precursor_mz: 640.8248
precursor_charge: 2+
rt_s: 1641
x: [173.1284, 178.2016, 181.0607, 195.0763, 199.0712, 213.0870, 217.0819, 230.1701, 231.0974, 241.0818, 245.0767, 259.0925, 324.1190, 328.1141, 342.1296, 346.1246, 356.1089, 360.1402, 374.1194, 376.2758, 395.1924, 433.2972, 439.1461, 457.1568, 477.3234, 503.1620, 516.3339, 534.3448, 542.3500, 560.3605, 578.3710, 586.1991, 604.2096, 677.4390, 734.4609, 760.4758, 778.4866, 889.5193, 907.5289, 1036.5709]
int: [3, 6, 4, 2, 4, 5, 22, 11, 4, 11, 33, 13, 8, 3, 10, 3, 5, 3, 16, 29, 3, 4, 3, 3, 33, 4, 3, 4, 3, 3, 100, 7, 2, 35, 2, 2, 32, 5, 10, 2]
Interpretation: DEEETVTTK(tmt)
Probability correct: 99%
Modifications: a TMT 6/10/11-plex tag on K9
Monoisotopic mass: 1279.6346 Da
Bonds covered: 7 of 8
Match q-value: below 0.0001
From protein: Clathrin interactor 1 (Clint1, Q99KN9)
Residues: 260-268
Observed mass: 1279.635 Da
Interpreted peaks: 376.2758 y1, 477.3234 y2, 578.3710 y3, 677.4390 y4, 778.4866 y5, 907.5289 y6, 1036.5709 y7, 245.0767 b2, 374.1194 b3, 503.1620 b4, 604.2096 b5, 560.3605 y3-H2O, 760.4758 y5-H2O, 889.5193 y6-H2O, 356.1089 b3-H2O, 586.1991 b5-H2O, 217.0819 a2, 346.1246 a3, 213.0870 int. ET-H2O, 231.0974 int. ET, 241.0818 int. EE-H2O, 259.0925 int. EE, 342.1296 int. EET-H2O, 360.1402 int. EET, 230.1701 whole tag

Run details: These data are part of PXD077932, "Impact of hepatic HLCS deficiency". The sample derives from Mus musculus. Sample conditions: run type: fraction series; material: liver; genotype: Hlcs floxed; time: 24 h fasted; tmt mix: eGFP-injected control and iCre-injected Hlcs liver knockout; fraction: 24. The sample was digested using trypsin. Acquired on Orbitrap Fusion Lumos with HCD.